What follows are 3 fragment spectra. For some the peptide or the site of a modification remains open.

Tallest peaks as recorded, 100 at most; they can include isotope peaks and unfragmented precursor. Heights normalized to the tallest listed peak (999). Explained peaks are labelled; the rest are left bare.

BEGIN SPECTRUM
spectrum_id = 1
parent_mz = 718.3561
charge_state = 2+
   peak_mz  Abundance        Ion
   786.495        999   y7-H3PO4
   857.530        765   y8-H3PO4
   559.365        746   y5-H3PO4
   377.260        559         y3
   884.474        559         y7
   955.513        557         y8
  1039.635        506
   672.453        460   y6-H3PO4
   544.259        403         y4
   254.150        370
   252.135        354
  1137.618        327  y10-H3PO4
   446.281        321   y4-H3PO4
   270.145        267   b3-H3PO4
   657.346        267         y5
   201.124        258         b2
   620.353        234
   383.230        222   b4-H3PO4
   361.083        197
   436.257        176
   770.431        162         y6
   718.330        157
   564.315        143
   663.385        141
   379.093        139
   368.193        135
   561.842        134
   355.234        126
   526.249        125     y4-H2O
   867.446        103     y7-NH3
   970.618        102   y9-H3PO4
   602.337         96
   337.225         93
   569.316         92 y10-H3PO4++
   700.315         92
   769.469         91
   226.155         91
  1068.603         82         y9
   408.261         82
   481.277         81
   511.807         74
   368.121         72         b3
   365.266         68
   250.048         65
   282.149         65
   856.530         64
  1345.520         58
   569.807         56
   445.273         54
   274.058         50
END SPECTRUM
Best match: VTS[Phospho]LANLIS[Phospho]PVR[Label:13C(6)]
Match confidence: firm

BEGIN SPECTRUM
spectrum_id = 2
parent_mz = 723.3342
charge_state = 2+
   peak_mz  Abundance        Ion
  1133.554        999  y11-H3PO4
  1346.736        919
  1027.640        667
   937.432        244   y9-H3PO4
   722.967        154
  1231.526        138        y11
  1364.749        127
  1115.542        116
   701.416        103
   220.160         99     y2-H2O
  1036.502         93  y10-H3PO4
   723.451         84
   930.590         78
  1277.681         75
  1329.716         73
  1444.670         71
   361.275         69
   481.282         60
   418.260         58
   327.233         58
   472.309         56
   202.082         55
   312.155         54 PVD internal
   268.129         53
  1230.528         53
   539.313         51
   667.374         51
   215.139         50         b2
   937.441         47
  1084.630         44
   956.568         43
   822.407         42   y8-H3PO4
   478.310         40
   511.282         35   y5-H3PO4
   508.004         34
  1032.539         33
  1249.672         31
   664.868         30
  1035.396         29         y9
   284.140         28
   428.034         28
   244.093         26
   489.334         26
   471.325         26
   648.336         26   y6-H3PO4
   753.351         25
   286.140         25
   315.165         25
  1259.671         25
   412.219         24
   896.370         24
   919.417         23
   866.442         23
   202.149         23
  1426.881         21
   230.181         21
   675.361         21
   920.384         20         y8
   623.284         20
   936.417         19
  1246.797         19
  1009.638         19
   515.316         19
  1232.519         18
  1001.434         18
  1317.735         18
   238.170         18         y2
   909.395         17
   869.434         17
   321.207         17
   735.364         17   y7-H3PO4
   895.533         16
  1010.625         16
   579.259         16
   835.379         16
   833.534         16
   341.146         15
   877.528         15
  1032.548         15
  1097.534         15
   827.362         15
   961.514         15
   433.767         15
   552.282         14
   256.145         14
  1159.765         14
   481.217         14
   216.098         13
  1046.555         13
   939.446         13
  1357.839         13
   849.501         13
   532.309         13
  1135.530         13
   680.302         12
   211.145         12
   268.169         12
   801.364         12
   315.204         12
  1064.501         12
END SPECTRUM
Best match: TLPVDSSHGFS[Phospho]SK[Label:2H(4)]
Match confidence: tentative
Lower-ranked matches: TLPVDSS[Phospho]HGFSSK[Label:2H(4)] (speculative); TLPVDS[Phospho]SHGFSSK[Label:2H(4)] (speculative); TLPVDSSHGFSS[Phospho]K[Label:2H(4)] (speculative)
Localization is not certain.

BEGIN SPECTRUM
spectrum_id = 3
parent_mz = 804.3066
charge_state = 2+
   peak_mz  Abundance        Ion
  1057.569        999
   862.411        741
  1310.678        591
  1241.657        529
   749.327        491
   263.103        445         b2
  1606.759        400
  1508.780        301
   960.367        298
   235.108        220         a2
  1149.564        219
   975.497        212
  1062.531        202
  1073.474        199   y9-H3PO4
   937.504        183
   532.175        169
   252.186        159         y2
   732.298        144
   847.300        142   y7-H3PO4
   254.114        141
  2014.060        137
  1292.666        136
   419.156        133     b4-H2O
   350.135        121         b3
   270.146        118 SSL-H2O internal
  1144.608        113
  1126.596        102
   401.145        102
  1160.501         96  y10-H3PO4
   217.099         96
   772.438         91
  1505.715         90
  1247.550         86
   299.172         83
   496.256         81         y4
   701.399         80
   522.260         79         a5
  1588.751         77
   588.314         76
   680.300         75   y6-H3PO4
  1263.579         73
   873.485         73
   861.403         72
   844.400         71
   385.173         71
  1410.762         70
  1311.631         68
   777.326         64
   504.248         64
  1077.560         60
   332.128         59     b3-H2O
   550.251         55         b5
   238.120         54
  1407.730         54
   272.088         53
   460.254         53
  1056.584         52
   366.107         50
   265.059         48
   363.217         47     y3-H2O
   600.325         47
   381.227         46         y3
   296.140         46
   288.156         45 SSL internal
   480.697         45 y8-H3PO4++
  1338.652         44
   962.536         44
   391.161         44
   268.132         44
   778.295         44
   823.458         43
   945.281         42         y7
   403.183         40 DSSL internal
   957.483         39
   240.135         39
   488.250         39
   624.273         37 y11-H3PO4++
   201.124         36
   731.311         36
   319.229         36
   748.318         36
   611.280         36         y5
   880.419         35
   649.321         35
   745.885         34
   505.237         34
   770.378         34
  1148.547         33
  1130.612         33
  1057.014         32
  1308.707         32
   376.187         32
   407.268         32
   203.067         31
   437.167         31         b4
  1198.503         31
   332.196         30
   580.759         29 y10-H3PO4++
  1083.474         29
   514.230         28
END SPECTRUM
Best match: FDSSLLS[Phospho]S[Phospho]DDETK[Label:2H(4)]
Match confidence: firm

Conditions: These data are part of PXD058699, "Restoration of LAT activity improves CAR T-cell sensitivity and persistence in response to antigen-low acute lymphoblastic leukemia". The sample was sourced from Homo sapiens. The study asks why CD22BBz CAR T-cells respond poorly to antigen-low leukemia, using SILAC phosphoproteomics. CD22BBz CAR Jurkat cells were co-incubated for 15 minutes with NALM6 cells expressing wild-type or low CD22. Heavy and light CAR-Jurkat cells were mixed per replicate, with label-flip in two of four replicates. The protease used was trypsin. The mass spectrometer used for acquisition was Q Exactive HF-X. These are deconvoluted peaks, so an ion of higher charge, the precursor included, can appear at its 1+ m/z.